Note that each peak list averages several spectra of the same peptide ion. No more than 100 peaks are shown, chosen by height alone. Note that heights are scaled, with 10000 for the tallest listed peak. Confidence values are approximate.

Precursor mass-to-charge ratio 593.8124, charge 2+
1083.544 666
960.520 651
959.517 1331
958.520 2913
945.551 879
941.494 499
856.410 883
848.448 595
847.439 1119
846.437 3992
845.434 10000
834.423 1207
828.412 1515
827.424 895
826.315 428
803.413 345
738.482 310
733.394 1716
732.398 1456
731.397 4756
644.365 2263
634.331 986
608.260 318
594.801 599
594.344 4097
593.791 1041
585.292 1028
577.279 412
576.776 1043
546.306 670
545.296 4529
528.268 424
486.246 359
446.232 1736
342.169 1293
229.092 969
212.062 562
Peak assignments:
y(8)+	845.434
y(7)+	731.397
y(5)+	545.296
y(8)+ 13C	846.437
y(9)+	958.520
y(6)+	644.365
y(4)+	446.232
y(8)-NH3+	828.412
y(7)+ 13C	732.398
y(9)+ 13C	959.517
b(3)+	342.169
y(8)+ 13C2	847.439
precursor-NH3++	585.292
b(2)+	229.092
y(8)-H2O+	827.424
y(5)+ 13C	546.306
y(9)+ 13C2	960.520
y(8)+ 13C3	848.448
b(2)-NH3+	212.062
y(5)-NH3+	528.268
Call: NNINSVVEAAR
How sure: 99%
Mods: none | Molecular formula: C48H83N17O18 | Theoretical neutral mass: 1185.6102 Da | Backbone bonds with an ion: 6 of 10

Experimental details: Sample from Zea mays. The fragments were produced by CID.